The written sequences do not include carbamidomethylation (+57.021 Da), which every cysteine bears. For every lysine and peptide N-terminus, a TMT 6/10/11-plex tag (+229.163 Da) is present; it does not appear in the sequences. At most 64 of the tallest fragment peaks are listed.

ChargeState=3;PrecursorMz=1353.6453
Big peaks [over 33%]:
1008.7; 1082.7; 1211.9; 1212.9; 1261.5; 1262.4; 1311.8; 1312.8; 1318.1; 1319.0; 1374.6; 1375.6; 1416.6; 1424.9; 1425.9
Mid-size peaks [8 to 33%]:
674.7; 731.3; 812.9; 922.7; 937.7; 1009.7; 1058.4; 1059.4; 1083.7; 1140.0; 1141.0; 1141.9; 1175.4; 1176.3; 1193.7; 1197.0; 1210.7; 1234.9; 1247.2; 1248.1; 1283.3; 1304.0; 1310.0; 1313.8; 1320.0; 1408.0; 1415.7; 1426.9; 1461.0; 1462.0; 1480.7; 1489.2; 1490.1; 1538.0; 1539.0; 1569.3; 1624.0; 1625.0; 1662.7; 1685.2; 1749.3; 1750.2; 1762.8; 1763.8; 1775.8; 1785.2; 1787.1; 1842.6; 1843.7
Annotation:
| m/z | ion |
|---|---|
| 922.7 | y6 |
| 1082.7 | y7 +C |
| 1210.7 | y8 +Q |
| 1311.8 | y9 +T |
| 1424.9 | y10 +L |
| 1538.0 | y11 +I |
| 937.7 | b5 |
| 1008.7 | b6 +A |
| 1234.9 | b8 +PE |
| 674.7 | b9^2 +L |
| 1461.0 | b10 +L |
| 731.3 | b10^2 |
| 1624.0 | b11 +Y |
| 812.9 | b11^2 |
| 1787.1 | b12 +Y |
| 1261.5 | b18^2 |
| 1318.1 | b19^2 +I |
| 1374.6 | b20^2 +L |
| 1489.2 | b22^2 +TQ |
| 1569.3 | b23^2 +C |
| 1685.2 | b25^2 +CA |
| 1785.2 | b27^2 +EA |
| 1842.6 | b28^2 +D |
| 1193.7 | y8-NH3 |
| 1416.6 | b21-H2O^2 |
| 1009.7 | b6+i |
| 1083.7 | y7+i |
| 1312.8 | y9+i |
| 1425.9 | y10+i |
| 1462.0 | b10+i |
| 1539.0 | y11+i |
| 1625.0 | b11+i |
Rank 1: HPYFYAPELLYYAEQ(+0.98)YNEILTQCCAEADK
Estimated probability: 35%
Not ruled out: HPYFYAPELLYYAEQYN(+0.98)EILTQCCAEADK (confidence 10%); anything else (confidence 55%)
The peaks do not settle the modification site.

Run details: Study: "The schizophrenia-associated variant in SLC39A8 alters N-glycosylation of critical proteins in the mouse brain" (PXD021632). Cortex lysed in SDS, S-trap tryptic digestion, N-glycopeptide enrichment by HILIC and multi-lectin (ConA, WGA, RCA120), PNGase F deglycosylation, TMT 10-plex labelling, high-pH fractionation into 15 fractions, Orbitrap Fusion Lumos LC-MS/MS. Sample details: organism: Mus musculus; material: cerebral cortex; time: adult; extract: N-glycopeptides (HILIC and multi-lectin enrichment, PNGase F deglycosylated); fraction: 11. Digest: trypsin. Recorded with CID fragmentation (instrument: Orbitrap Fusion Lumos). MS2 resolution: low (0.5 m/z tolerance).